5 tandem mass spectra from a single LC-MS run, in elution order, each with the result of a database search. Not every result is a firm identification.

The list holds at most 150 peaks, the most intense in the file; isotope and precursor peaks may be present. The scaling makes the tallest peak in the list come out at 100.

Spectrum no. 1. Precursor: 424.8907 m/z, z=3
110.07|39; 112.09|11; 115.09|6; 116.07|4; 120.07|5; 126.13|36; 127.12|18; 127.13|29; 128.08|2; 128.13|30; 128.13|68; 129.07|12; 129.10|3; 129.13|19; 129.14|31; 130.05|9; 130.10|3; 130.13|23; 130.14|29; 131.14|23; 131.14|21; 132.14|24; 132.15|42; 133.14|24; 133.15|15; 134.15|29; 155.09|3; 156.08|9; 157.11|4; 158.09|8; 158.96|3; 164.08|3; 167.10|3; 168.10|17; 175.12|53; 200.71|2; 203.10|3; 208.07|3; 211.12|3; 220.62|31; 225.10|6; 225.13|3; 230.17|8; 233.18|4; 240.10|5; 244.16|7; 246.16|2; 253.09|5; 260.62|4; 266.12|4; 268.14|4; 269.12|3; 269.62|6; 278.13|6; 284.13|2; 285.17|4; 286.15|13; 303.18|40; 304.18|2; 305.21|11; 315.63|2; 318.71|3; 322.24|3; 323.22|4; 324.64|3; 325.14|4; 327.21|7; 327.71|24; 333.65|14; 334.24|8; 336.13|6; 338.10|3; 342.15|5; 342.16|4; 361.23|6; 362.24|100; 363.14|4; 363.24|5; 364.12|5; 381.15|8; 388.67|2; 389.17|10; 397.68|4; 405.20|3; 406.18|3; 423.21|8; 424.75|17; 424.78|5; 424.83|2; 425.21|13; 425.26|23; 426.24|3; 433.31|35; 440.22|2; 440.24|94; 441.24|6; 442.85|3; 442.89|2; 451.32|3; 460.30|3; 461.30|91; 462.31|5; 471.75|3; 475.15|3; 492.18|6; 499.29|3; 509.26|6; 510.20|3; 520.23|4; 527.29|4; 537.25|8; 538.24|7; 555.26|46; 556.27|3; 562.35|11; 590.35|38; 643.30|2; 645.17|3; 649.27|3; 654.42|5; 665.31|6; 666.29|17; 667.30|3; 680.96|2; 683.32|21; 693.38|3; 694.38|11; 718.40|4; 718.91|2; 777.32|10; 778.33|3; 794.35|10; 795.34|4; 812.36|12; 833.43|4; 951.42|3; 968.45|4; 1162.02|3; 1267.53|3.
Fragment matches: 110.07 Imm-H | 112.09 Imm-R-NH3 | 126.13 reporter | 127.12 reporter | 127.13 reporter | 128.13 reporter | 128.13 reporter | 129.13 reporter | 129.14 reporter | 130.13 reporter | 130.14 reporter | 131.14 reporter | 131.14 reporter | 132.14 reporter | 132.15 reporter | 133.14 reporter | 133.15 reporter | 134.15 reporter | 157.11 y_1-H2O | 158.09 y_1-NH3 | 175.12 y_1 | 220.62 y_3++ | 225.10 int. N(deam)H-CO | 253.09 int. N(deam)H | 266.12 int. HQ | 269.62 y_4-NH3++ | 278.13 y_4++ | 285.17 y_2-H2O | 286.15 y_2-NH3 | 303.18 y_2 | 304.18 y_2 isotope | 305.21 tag ion | 333.65 y_5-NH3++ | 334.24 a_1 | 342.16 y_5++ | 362.24 b_1 | 363.24 b_1 isotope | 381.15 int. QN(deam)H | 397.68 y_6-H2O++ | 423.21 y_3-NH3 | 433.31 a_2 | 440.24 y_3 | 441.24 y_3 isotope | 461.30 b_2 | 462.31 b_2 isotope | 510.20 int. EQN(deam)H | 537.25 y_4-H2O | 538.24 y_4-NH3 | 555.26 y_4 | 556.27 y_4 isotope | 562.35 a_3 | 590.35 b_3 | 666.29 y_5-NH3 | 667.30 y_5-NH3 isotope | 683.32 y_5 | 718.40 b_4 | 794.35 y_6-H2O | 795.34 y_6-NH3 | 812.36 y_6 | 833.43 b_5
Suggested sequence: (tmtpro)-GVEQN(deam)HQR - 0.99
Order not fixed by the main ion series: none

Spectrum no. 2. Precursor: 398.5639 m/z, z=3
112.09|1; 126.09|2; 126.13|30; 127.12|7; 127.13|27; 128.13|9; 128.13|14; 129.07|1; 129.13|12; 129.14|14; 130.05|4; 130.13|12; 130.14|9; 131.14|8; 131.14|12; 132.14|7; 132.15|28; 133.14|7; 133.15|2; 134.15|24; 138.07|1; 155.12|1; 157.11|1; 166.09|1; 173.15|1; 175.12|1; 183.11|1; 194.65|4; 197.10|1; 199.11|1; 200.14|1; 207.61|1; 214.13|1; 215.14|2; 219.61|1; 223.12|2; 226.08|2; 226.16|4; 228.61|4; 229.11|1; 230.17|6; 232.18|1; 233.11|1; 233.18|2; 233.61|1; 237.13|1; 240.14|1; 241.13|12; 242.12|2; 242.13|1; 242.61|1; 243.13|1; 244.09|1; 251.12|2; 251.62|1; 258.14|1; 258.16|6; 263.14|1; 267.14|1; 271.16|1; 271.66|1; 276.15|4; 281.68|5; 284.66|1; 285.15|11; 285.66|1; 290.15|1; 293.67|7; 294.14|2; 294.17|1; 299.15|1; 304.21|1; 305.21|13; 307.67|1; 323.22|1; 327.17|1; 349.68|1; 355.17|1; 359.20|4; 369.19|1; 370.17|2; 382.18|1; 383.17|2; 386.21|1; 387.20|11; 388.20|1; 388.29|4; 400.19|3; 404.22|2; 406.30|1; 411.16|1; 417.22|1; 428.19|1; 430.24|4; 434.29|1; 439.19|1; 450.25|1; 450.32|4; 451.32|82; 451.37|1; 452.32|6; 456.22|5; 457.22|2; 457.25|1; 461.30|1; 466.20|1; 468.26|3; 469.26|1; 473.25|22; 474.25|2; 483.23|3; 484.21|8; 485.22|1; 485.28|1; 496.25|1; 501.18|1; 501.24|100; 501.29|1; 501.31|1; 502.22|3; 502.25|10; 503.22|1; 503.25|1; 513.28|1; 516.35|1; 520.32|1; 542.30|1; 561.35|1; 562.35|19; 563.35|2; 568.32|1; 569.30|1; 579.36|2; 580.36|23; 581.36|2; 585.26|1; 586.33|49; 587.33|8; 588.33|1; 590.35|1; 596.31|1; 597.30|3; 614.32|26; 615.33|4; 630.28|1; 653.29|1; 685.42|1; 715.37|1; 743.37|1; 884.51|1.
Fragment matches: 112.09 Imm-R-NH3 | 126.13 reporter | 127.12 reporter | 127.13 reporter | 128.13 reporter | 128.13 reporter | 129.13 reporter | 129.14 reporter | 130.13 reporter | 130.14 reporter | 131.14 reporter | 131.14 reporter | 132.14 reporter | 132.15 reporter | 133.14 reporter | 133.15 reporter | 134.15 reporter | 215.14 int. LE-CO | 226.08 int. EN-H2O | 226.16 y_1++ | 240.14 b_2-H2O | 241.13 b_2-NH3 | 242.12 b_4-H2O++ | 242.13 b_2-NH3 isotope | 242.61 b_4-NH3++ | 243.13 int. LE | 244.09 int. EN | 251.12 b_4++ | 258.16 b_2 | 281.68 y_2-H2O++ | 299.15 b_5-NH3++ | 305.21 tag ion | 307.67 b_5++ | 359.20 a_3 | 369.19 b_3-H2O | 370.17 b_3-NH3 | 382.18 int. REN-H2O | 387.20 b_3 | 388.20 b_3 isotope | 400.19 int. REN | 434.29 y_1-NH3 | 451.32 y_1 | 452.32 y_1 isotope | 473.25 a_4 | 474.25 a_4 isotope | 483.23 b_4-H2O | 484.21 b_4-NH3 | 485.22 b_4-NH3 isotope | 501.24 b_4 | 513.28 int. RENL | 562.35 y_2-H2O | 563.35 y_2-H2O isotope | 580.36 y_2 | 581.36 y_2 isotope | 586.33 a_5 | 587.33 a_5 isotope | 588.33 a_5 2nd isotope | 596.31 b_5-H2O | 597.30 b_5-NH3 | 614.32 b_5 | 615.33 b_5 isotope | 715.37 a_6 | 743.37 b_6
Suggested sequence: TRENLEK(tmtpro) - 0.98
Order not fixed by the main ion series: T1-R2

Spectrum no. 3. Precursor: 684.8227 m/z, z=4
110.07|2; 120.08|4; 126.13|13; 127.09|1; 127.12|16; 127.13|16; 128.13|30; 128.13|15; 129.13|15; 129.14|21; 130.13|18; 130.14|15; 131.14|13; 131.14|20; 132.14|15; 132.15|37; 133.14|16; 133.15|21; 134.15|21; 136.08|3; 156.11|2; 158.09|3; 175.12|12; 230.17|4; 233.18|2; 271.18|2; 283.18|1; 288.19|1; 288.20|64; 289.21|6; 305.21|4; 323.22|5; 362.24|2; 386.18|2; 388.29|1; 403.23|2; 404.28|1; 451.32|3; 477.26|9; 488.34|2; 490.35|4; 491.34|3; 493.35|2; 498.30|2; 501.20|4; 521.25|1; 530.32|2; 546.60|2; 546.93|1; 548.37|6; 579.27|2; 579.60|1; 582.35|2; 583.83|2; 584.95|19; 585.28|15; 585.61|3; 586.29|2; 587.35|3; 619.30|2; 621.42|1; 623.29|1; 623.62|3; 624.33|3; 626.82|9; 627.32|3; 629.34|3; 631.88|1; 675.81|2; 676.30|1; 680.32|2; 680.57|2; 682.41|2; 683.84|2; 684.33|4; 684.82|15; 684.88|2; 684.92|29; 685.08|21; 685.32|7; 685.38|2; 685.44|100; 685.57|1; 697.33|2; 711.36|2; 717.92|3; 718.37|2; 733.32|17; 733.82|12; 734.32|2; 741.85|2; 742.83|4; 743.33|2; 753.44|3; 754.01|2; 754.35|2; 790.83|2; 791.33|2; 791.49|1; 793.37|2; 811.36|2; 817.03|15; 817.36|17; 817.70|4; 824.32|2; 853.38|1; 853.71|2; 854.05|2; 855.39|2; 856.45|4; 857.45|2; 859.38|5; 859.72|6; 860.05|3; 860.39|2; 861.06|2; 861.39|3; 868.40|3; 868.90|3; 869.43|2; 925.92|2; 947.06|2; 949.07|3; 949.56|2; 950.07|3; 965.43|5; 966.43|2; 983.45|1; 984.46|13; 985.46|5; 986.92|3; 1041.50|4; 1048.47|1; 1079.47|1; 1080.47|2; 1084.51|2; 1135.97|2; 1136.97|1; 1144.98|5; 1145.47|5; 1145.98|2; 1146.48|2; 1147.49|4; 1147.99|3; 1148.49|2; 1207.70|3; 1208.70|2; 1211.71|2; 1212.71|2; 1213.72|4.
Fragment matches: 120.08 Imm-F | 126.13 reporter | 127.12 reporter | 127.13 reporter | 128.13 reporter | 128.13 reporter | 129.13 reporter | 129.14 reporter | 130.13 reporter | 130.14 reporter | 131.14 reporter | 131.14 reporter | 132.14 reporter | 132.15 reporter | 133.14 reporter | 133.15 reporter | 134.15 reporter | 136.08 Imm-Y | 158.09 y_1-NH3 | 175.12 y_1 | 271.18 y_2-NH3 | 288.20 y_2 | 289.21 y_2 isotope | 305.21 tag ion | 362.24 b_1 | 386.18 int. N(deam)NR | 403.23 y_3 | 477.26 b_2 | 501.20 int. N(deam)NRD | 584.95 y_14+++ | 585.28 y_14+++ isotope | 585.61 y_14+++ 2nd isotope | 619.30 y_5 | 623.29 y_15+++ | 624.33 b_3 | 626.82 y_10++ | 627.32 y_10++ isotope | 680.32 p-H2O++++ | 680.57 p-NH3++++ | 684.82 p++++ | 685.08 p++++ isotope | 711.36 b_4 | 718.37 y_6 | 741.85 y_12++ | 742.83 b_11++ | 743.33 b_11++ isotope | 754.01 y_19+++ | 754.35 y_19+++ isotope | 817.03 b_19+++ | 817.36 b_19+++ isotope | 817.70 b_19+++ 2nd isotope | 868.40 y_14-NH3++ | 868.90 y_14-NH3++ isotope | 869.43 b_6 | 925.92 y_15-NH3++ | 984.46 b_7 | 985.46 b_7 isotope | 1048.47 y_18-NH3++
Suggested sequence: (tmtpro)-GDFSSAN(deam)NRDN(deam)TYNRVSEDLR - 0.65; or (tmtpro)-GDFSSAN(deam)N(deam)RDNTYNRVSEDLR - 0.30
These differ only in where the modification sits.

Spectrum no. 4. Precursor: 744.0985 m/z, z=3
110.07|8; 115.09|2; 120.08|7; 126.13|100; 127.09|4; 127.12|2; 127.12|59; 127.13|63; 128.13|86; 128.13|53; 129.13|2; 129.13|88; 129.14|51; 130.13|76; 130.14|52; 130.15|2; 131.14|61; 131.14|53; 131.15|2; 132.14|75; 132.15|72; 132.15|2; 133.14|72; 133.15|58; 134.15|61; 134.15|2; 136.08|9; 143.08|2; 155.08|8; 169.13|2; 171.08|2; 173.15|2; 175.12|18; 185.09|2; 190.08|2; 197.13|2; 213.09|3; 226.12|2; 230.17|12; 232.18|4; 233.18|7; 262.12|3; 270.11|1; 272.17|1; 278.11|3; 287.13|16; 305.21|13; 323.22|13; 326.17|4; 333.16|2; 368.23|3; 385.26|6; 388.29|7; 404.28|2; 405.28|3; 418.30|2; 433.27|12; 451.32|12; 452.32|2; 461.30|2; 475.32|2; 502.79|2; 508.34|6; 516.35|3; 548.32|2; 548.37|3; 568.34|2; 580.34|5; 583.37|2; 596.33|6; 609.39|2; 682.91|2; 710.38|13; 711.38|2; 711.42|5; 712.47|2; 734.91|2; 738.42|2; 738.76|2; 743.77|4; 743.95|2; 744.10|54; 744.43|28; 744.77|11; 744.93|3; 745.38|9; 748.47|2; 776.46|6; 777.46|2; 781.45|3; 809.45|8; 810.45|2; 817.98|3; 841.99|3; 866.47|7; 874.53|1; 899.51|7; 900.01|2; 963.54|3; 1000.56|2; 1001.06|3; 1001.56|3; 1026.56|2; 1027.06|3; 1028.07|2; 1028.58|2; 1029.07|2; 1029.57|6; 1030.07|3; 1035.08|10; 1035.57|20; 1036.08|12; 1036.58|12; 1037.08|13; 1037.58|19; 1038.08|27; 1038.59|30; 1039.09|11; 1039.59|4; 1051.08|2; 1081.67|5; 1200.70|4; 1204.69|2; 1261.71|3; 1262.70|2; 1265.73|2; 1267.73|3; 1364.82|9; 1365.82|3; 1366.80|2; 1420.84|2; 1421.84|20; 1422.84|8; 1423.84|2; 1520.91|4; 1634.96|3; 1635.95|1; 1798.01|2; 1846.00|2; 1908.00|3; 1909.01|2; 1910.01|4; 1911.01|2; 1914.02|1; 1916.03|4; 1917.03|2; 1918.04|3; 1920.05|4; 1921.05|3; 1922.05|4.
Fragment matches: nothing assigned
Suggested sequence: not identified

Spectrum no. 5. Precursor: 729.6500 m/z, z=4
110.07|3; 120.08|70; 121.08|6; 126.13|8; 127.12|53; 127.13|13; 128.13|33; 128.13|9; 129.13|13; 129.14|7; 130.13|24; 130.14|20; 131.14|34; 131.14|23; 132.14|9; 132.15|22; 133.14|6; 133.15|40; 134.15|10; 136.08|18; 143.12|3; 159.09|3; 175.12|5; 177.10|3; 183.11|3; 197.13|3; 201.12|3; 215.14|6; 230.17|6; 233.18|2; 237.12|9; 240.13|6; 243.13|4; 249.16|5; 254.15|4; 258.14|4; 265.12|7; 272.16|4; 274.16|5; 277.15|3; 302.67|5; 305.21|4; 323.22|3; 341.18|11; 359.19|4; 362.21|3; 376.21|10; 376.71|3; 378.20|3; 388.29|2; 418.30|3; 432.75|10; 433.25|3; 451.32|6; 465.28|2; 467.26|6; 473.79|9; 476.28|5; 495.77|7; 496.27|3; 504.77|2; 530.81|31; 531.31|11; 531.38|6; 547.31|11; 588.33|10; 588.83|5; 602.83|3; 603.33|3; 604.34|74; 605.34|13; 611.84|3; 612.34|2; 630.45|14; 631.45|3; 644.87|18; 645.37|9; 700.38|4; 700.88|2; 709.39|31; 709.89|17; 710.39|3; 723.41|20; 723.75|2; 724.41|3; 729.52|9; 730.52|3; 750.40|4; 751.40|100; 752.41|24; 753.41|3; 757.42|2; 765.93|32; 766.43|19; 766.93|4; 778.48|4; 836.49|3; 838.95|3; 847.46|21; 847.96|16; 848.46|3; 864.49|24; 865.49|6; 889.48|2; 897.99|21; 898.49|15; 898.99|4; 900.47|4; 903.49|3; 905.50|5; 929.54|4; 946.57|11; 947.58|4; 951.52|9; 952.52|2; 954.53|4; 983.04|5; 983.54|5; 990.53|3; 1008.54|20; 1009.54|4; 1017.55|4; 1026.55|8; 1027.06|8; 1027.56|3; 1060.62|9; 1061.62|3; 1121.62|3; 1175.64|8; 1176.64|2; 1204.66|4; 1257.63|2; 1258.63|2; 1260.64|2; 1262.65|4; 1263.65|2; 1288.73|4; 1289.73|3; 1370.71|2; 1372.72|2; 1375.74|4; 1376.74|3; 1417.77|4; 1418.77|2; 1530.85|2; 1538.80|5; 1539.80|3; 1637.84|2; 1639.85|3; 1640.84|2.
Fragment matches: nothing assigned
Suggested sequence: unidentified

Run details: Species: Homo sapiens. Enzymatic digestion was performed using trypsin. Which instrument and fragmentation? Orbitrap Exploris 480 and HCD.